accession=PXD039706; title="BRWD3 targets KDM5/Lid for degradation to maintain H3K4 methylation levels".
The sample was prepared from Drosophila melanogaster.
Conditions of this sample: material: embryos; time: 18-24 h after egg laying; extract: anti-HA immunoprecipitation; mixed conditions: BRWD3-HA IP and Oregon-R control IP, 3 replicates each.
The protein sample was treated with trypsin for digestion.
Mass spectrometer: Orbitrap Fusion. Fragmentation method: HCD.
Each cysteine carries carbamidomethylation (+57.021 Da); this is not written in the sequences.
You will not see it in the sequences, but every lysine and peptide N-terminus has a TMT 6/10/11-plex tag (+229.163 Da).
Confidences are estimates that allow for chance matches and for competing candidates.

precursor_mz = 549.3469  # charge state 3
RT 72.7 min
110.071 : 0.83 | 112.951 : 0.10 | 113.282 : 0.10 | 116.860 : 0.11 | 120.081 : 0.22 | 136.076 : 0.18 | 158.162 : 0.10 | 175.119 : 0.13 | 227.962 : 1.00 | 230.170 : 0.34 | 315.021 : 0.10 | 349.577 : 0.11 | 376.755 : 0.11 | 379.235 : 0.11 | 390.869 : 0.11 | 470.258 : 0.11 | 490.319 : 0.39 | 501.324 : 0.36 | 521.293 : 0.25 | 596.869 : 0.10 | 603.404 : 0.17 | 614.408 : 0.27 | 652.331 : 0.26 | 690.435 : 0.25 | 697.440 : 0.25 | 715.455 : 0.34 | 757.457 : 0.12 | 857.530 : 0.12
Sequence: SIALTIQSINK (secure, 99%)
Modifications: only the fixed ones
Chemical formula: C68[13C]8H134N16[15N]2O21
Calculated mass: 1645.0180 Da
Explained intensity: 36%
Bond coverage: 6 of 10
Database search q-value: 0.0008
From protein: Proteasome-associated protein ECM29 homolog (CG8858, Q9V677)
Protein positions: 1479-1489
Taxon: Drosophila melanogaster
Observed mass: 1645.019 Da
Residues the ladder does not order: S1-A3, I6-Q7, N10-K11
Annotation: 230.170 is whole tag | 490.319 is y_2 | 501.324 is b_3 | 603.404 is y_3 | 614.408 is b_4 | 690.435 is y_4 | 697.440 is b_5-H2O | 715.455 is b_5